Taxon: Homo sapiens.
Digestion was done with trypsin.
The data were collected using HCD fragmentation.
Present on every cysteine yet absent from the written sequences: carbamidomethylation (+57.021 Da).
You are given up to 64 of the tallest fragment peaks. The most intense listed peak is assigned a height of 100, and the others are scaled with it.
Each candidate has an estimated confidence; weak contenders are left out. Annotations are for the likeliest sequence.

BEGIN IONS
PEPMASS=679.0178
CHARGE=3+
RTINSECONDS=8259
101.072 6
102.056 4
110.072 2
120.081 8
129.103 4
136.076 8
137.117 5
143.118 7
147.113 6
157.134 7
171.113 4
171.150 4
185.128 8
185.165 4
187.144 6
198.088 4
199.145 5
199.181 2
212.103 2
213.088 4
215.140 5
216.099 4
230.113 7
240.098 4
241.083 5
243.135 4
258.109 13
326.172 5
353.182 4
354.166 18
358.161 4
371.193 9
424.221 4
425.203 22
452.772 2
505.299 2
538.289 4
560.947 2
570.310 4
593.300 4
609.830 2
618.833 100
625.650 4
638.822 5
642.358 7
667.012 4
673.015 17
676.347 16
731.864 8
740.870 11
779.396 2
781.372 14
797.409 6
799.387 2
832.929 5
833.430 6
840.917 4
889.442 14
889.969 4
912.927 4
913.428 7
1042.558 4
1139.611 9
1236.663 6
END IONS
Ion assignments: y(1)+ = 147.113; y(5)+ = 505.299; y(6)+ = 642.358; y(10)+ = 1042.558; y(11)+ = 1139.611; y(11)++ = 570.310; y(12)+ = 1236.663; y(12)++ = 618.833; y(13)++ = 676.347; y(14)++ = 740.870; y(15)++ = 797.409; y(16)++ = 832.929; b(2)+ = 258.109; b(3)+ = 371.193; b(7)+ = 799.387; y(1)-H2O+ = 129.103; y(12)-H2O++ = 609.830; y(14)-H2O++ = 731.864; b(2)-H2O+ = 240.098; b(2)-NH3+ = 241.083; b(3)-H2O+ = 353.182; b(3)-NH3+ = 354.166; b(4)-H2O+ = 424.221; b(4)-NH3+ = 425.203; b(5)-NH3+ = 538.289; b(7)-H2O+ = 781.372; a(1)+ = 101.072; a(2)+ = 230.113; prec-H2O+++ = 673.015; int LA-CO = 157.134; int LA = 185.128; int DP = 213.088; int EL-CO = 215.140; int EL = 243.135; int LED = 358.161; imm(E) = 102.056; imm(H) = 110.072; y(16)++ isotope = 833.430
Putative IDs:
  QELALEDPPSEALHSSALK, probability 99%
Mods: none
Precursor error: +2.3 ppm
Intensity explained: 74%
Cleavages seen: 11 of 18
Species: Homo sapiens
Precursor neutral mass: 2034.032 Da